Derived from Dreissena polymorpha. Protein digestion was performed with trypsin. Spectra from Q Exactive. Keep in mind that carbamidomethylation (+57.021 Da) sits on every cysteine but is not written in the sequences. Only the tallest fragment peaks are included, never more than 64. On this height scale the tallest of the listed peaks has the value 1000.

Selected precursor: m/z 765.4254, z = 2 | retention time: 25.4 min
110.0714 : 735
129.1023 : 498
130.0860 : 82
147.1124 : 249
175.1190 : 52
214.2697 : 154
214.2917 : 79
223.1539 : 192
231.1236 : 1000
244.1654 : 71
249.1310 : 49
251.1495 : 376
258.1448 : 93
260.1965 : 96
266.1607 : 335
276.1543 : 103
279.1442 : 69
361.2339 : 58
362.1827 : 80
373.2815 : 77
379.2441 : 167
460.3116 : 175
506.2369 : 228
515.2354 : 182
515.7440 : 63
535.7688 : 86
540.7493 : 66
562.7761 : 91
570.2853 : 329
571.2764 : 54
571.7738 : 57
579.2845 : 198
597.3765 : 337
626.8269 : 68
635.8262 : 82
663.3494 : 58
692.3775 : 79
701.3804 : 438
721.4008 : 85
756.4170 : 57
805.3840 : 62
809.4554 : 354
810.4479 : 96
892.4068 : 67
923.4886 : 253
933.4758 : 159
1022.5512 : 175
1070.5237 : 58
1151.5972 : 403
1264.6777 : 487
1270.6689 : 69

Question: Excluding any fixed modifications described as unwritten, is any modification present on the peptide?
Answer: No reportable modification.

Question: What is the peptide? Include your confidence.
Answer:
1. KHLEVNPDHSIIK (99%)

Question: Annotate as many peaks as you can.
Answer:
110.0714  imm H
129.1023  y(1)-H2O
1264.6777  y(11)
701.3804  y(12)++
1151.5972  y(10)
251.1495  internal HL
809.4554  y(7)
597.3765  y(5)
266.1607  b(2)
570.2853  b(10)-H2O++
923.4886  y(8)
147.1124  y(1)
579.2845  b(10)++
223.1539  internal HL-CO
460.3116  y(4)
1022.5512  y(9)
379.2441  b(3)
933.4758  b(8)
260.1965  y(2)
535.7688  b(9)++
721.4008  b(6)
635.8262  b(11)++
130.0860  y(1)-NH3
692.3775  b(12)++
373.2815  y(3)
1270.6689  b(11)
626.8269  b(11)-H2O++
361.2339  b(3)-H2O
1070.5237  b(9)
756.4170  precursor-H2O++
249.1310  b(2)-NH3

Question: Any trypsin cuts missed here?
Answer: The sequence shows 1: after K1.